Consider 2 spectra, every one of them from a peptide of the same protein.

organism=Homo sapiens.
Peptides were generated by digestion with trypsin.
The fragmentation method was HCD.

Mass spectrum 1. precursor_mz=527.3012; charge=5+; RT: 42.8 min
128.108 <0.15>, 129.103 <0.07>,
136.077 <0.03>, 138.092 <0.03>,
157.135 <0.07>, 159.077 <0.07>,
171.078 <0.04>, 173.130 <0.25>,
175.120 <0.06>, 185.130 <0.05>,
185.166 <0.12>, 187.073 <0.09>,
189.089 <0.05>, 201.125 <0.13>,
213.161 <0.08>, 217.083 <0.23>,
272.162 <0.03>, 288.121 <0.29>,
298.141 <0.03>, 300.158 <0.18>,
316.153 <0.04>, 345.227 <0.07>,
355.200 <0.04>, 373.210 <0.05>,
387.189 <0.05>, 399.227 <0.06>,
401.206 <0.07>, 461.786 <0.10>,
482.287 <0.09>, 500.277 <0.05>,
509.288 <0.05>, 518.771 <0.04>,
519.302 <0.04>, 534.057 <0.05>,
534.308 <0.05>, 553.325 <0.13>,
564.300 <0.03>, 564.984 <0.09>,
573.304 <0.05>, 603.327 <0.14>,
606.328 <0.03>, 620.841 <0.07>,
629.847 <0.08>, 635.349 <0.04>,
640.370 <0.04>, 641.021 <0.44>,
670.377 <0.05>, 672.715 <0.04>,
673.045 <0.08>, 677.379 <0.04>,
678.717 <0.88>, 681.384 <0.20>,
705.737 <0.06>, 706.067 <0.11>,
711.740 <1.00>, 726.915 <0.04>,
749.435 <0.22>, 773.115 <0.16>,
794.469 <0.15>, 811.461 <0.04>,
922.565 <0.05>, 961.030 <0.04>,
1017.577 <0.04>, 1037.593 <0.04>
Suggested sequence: VTDAIVLLDREQGGKDKLQAHGIR (very high)
Fragment matches:
internal AI-CO 157.135
internal DA-CO 159.077
a2 173.130
y1 175.120
internal AI 185.130
internal IV-CO 185.166
internal DA 187.073
internal TD-CO 189.089
b2 201.125
internal IV 213.161
internal TD 217.083
internal TDA 288.121
b3-H2O 298.141
internal DAI 300.158
b3 316.153
y3 345.227
b4 387.189
internal DAIV 399.227
internal TDAI 401.206
y8++ 461.786
y4 482.287
b5 500.277
y9++ 519.302
y5 553.325
y15+++ 564.984
y16+++ 603.327
y12++ 640.370
y17+++ 641.021
b12++ 677.379
y18+++ 678.717
y6 681.384
y19+++ 711.740
y20+++ 749.435
y21+++ 773.115
y7 794.469
y22+++ 811.461
y8 922.565
y17++ 961.030
y18++ 1017.577
y9 1037.593

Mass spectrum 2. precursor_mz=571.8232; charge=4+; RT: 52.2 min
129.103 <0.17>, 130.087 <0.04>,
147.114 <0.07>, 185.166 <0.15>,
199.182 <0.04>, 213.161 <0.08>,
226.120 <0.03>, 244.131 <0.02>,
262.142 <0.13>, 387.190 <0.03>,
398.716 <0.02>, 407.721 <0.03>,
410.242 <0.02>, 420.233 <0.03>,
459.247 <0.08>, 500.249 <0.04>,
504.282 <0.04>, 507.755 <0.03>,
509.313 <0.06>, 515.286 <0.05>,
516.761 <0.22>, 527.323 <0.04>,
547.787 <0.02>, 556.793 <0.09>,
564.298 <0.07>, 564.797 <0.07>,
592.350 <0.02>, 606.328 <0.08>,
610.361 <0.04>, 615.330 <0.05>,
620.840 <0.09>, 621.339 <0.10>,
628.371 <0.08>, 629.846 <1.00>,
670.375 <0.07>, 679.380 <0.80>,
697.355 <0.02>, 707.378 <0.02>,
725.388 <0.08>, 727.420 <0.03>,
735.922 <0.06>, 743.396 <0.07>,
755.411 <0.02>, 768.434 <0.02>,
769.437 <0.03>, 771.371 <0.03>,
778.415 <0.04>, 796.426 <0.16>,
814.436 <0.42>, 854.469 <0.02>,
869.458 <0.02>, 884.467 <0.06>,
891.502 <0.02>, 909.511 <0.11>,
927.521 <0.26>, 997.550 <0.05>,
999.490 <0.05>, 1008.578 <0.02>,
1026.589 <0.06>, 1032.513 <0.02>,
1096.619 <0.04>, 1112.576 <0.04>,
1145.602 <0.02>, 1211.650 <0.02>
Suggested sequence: EGLKVTDAIVLLDREQGGKDK (very high)
Fragment matches:
y1-H2O 129.103
y1-NH3 130.087
y1 147.114
internal IV-CO 185.166
internal IV 213.161
y2-H2O 244.131
y2 262.142
internal VTDA 387.190
b8-H2O++ 398.716
b8++ 407.721
b4-H2O 410.242
y11+++ 420.233
y8++ 459.247
y5 504.282
y9-H2O++ 507.755
b5-H2O 509.313
y9++ 516.761
b5 527.323
y10-H2O++ 564.298
y10-H2O++ M+1 564.797
b6-H2O 610.361
y11-H2O++ 620.840
y11-H2O++ M+1 621.339
b6 628.371
y11++ 629.846
y12-H2O++ 670.375
y12++ 679.380
b7-H2O 725.388
y13++ 735.922
b7 743.396
b8-H2O 796.426
b8 814.436
b9-H2O 909.511
b9 927.521
b10-H2O 1008.578
b10 1026.589
y9 1032.513
y10 1145.602

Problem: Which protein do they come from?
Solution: Uridine 5'-monophosphate synthase (UMPS, P11172).

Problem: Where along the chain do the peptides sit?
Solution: EGLKVTDAIVLLDREQGGKDK (142-162), VTDAIVLLDREQGGKDKLQAHGIR (146-169).

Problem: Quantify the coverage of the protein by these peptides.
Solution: covered=28; length=480 residues; coverage=6%